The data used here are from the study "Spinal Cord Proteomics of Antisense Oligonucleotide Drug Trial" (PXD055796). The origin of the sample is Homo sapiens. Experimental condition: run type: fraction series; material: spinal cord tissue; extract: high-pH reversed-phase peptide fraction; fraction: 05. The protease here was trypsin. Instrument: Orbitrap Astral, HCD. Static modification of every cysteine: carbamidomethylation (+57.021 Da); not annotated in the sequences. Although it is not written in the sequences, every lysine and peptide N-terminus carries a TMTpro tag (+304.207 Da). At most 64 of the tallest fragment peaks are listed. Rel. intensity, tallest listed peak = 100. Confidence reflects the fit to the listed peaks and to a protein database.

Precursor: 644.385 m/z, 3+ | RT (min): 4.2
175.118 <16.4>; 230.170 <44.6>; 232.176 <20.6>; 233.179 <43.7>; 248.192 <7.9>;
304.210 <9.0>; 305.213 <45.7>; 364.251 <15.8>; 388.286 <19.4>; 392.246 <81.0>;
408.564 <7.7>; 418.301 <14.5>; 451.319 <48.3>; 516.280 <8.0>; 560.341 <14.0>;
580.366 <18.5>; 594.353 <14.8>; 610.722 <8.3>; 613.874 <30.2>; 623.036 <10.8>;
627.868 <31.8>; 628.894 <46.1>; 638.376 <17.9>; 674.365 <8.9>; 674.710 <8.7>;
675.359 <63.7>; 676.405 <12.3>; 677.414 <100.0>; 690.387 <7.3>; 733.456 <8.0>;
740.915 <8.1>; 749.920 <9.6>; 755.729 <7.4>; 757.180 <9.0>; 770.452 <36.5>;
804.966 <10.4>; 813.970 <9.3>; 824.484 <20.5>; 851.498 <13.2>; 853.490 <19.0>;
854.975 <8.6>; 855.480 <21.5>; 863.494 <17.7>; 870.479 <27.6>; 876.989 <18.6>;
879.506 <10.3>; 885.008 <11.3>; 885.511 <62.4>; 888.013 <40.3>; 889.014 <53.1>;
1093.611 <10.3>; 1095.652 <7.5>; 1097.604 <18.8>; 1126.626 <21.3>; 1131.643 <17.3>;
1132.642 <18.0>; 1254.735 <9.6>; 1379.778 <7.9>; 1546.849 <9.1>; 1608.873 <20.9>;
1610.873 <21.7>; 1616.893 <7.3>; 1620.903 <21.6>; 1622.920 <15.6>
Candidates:
  SPADKFPEK - 99%
PTMs: only the fixed ones
Matched intensity: 42%
Organism: Homo sapiens
Precursor neutral mass: 1930.133 Da
What each peak is:
intact tag: 305.213
a1: 364.251
b1: 392.246
y1: 451.319
b3: 560.341
y2: 580.366
b6++: 627.868
y5++: 628.894
parent-H2O+++: 638.376
b4: 675.359
b7++: 676.405
y3: 677.414
b8++: 740.915
y8++: 770.452
y4: 824.484
int PADKF: 863.494
b6: 1254.735